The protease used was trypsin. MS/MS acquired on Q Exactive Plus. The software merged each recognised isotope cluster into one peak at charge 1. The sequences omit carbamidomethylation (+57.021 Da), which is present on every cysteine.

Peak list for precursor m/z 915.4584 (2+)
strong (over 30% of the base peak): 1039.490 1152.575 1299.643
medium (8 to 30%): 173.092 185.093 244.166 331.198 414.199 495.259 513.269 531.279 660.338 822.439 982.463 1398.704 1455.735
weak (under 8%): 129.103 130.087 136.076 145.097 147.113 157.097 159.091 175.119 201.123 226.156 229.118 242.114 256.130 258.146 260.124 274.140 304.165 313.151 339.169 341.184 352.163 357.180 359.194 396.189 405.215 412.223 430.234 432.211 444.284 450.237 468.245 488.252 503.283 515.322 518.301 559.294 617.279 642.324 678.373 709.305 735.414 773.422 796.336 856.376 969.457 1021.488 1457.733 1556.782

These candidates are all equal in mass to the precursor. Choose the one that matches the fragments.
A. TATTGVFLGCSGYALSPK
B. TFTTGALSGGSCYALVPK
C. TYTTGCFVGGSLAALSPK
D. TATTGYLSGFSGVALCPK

Result: A, TATTGVFLGCSGYALSPK.

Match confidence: very high, 99%
Annotation: 129.103 -> y1-18, 130.087 -> y1-17, 136.076 -> immonium Y, 145.097 -> a2, 147.113 -> y1, 157.097 -> int GV, 173.092 -> b2, 185.093 -> int SP, 201.123 -> int LS, 226.156 -> y2-18, 242.114 -> int TTG-18, 244.166 -> y2, 256.130 -> b3-18, 258.146 -> int TGV, 260.124 -> int TTG, 274.140 -> b3, 304.165 -> int GVF, 331.198 -> y3, 357.180 -> b4-18, 359.194 -> int TTGV, 405.215 -> int TGVF, 414.199 -> b5-18, 432.211 -> b5, 444.284 -> y4, 503.283 -> a6, 513.269 -> b6-18, 515.322 -> y5, 531.279 -> b6, 660.338 -> b7-18, 773.422 -> b8-18, 822.439 -> y8, 982.463 -> y9, 1021.488 -> y10-18, 1039.490 -> y10, 1299.643 -> y12, 1398.704 -> y13, 1455.735 -> y14, 1556.782 -> y15